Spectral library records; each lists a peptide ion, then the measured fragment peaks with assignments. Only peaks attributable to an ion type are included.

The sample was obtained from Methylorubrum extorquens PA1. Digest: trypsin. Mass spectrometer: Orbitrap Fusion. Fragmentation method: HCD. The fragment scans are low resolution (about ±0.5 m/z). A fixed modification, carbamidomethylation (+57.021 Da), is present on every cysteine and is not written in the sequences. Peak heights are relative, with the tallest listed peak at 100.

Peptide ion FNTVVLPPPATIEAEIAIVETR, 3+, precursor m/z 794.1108
[175.0,8] "y1";
[262.1,9] "b2";
[276.2,34] "y2";
[363.1,12] "b3";
[386.3,6] "b7++";
[405.1,27] "y3";
[406.2,7] "y3 13C";
[504.3,21] "y4";
[544.2,8] "b5-NH3";
[561.5,7] "b5";
[617.3,32] "y5";
[618.4,16] "y5 13C";
[656.4,25] "b6-H2O";
[657.5,10] "b6-H2O 13C";
[674.5,20] "b6";
[688.4,44] "y6";
[689.4,21] "y6 13C";
[801.5,27] "y7";
[805.5,31] "y15++";
[854.4,100] "y16++";
[930.6,26] "y8";
[931.6,11] "y8 13C";
[1001.6,15] "y9";
[1019.6,9] "b10-NH3";
[1119.7,6] "b11-H2O";
[1130.7,17] "y10";
[1131.5,10] "y10 13C"
How sure: confident

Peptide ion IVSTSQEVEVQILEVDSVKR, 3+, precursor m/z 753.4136
[175.2,18] "y1";
[185.3,100] "a2";
[213.2,40] "b2";
[489.3,48] "y4";
[593.9,27] "y10++";
[598.4,17] "b6-H2O";
[643.5,20] "y11++";
[747.6,20] "precursor-H2O+++";
[757.6,49] "y13++";
[822.2,35] "y14++";
[832.5,55] "y7";
[945.6,18] "y8";
[1014.6,19] "y18-H2O++";
[1023.5,73] "y18++";
[1186.8,27] "y10";
[1414.9,18] "y12"
How sure: confident

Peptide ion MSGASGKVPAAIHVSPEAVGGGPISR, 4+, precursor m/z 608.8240
[219.1,9] "b2";
[236.6,29] "y4++";
[262.1,10] "y2";
[265.2,10] "y5++";
[472.4,20] "y4";
[512.3,9] "y5-NH3";
[529.3,15] "y5";
[586.4,25] "y6";
[587.5,11] "y6 13C";
[643.4,100] "y7";
[644.4,35] "y7 13C";
[654.0,17] "b14++";
[688.6,9] "b15-H2O++";
[697.6,18] "b15++";
[718.4,16] "b8";
[742.5,14] "y8";
[810.7,42] "b17++";
[846.1,76] "b18++";
[869.4,6] "b10-NH3"
How sure: confident

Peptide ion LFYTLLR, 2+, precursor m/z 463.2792
[120.2,50] "imm. F";
[136.2,15] "imm. Y";
[175.1,19] "y1";
[233.1,70] "a2";
[261.1,12] "b2";
[271.1,6] "y2-NH3";
[384.2,6] "y3-NH3";
[401.2,8] "y3";
[485.3,2] "y4-NH3";
[502.4,34] "y4";
[503.4,5] "y4 13C";
[647.5,9] "y5-H2O";
[665.4,100] "y5";
[666.4,26] "y5 13C";
[812.5,20] "y6";
[813.5,4] "y6 13C"
How sure: confident

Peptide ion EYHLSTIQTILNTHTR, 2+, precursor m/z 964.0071
[110.3,7] "imm. H";
[175.1,7] "y1";
[412.2,16] "b3-H2O";
[413.3,10] "y3";
[430.2,42] "b3";
[431.1,8] "b3 13C";
[514.4,11] "y4";
[525.4,11] "b4-H2O";
[543.3,23] "b4";
[544.3,7] "b4 13C";
[612.2,13] "b5-H2O";
[628.4,17] "y5";
[693.2,8] "y12++";
[713.5,7] "b6-H2O";
[741.5,25] "y6";
[818.0,36] "y14++";
[826.6,9] "b14++ or b7-H2O";
[854.6,14] "y7";
[899.8,16] "y15++";
[955.3,100] "precursor-H2O++";
[1055.6,11] "b9-H2O";
[1083.7,40] "y9";
[1186.8,6] "b10";
[1196.7,16] "y10";
[1297.7,17] "y11";
[1298.8,7] "y11 13C";
[1299.8,7] "b11";
[1384.8,52] "y12";
[1385.8,13] "y12 13C";
[1498.0,14] "y13"
How sure: confident

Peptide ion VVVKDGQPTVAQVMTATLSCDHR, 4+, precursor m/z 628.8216
[171.1,100] "a2";
[199.1,72] "b2";
[271.2,17] "b5++";
[312.1,34] "y2";
[412.2,16] "b8++";
[427.2,17] "y3";
[480.3,19] "y8++";
[497.5,17] "y13+++";
[512.6,13] "b10++";
[587.3,23] "y4";
[596.3,95] "y10++ or y16+++";
[624.4,49] "precursor-H2O++++";
[645.8,40] "y11++";
[674.3,65] "y5";
[675.3,33] "y5 13C";
[708.5,28] "b7-H2O";
[726.5,45] "b7";
[727.7,22] "b7 13C";
[745.5,36] "y13++";
[772.4,28] "y21+++";
[787.4,22] "y6";
[795.2,29] "y14++";
[845.6,13] "y15++";
[888.4,38] "y7";
[894.1,20] "y16++";
[959.5,23] "y8";
[1060.6,40] "y9";
[1061.4,14] "y9 13C";
[1191.7,33] "y10"
How sure: confident